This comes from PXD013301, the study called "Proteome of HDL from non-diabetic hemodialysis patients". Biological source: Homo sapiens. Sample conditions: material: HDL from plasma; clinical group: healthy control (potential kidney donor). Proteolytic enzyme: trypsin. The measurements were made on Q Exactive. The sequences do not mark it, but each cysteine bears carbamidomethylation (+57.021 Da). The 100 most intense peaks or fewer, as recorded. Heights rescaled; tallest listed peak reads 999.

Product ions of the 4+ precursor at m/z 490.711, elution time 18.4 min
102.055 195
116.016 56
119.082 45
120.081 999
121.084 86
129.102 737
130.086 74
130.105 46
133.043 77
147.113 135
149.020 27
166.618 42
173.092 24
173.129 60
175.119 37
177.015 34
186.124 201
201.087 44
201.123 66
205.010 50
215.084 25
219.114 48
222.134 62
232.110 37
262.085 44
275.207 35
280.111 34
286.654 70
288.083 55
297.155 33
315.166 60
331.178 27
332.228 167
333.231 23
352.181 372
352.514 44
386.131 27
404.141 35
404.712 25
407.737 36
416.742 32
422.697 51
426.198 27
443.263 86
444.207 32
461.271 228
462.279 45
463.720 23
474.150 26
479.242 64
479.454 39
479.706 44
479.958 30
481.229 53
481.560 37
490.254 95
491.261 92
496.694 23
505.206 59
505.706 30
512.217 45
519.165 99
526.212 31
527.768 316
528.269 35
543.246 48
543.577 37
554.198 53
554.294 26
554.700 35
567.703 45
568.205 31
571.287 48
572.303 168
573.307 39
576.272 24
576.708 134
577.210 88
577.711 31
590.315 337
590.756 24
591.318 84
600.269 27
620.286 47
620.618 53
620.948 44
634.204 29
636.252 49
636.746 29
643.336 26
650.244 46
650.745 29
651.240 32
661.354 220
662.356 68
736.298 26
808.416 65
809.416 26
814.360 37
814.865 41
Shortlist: unknown
Observed mass: 1958.815 Da